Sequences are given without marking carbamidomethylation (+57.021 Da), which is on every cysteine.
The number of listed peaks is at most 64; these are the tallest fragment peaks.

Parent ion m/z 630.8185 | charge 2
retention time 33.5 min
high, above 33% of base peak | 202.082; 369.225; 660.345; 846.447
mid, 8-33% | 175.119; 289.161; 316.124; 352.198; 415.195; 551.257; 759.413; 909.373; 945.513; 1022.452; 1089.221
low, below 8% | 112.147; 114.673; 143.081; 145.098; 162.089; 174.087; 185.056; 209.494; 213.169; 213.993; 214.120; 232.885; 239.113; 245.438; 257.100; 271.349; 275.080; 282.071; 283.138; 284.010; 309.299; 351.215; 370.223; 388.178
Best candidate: NSNVSVYQPPR, probability 0.99
Monoisotopic mass: 1259.6258 Da; Intensity explained: 68%
Peak identities: [(175.119, "y1+"), (369.225, "y3+"), (660.345, "y5+"), (759.413, "y6+"), (846.447, "y7+"), (945.513, "y8+"), (202.082, "b2+"), (316.124, "b3+"), (415.195, "b4+"), (351.215, "y3-H2O+"), (352.198, "y3-NH3+"), (185.056, "b2-NH3+"), (174.087, "a2+"), (214.120, "internal-NV")]

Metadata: The biological material was derived from Homo sapiens. Fragmentation method: HCD.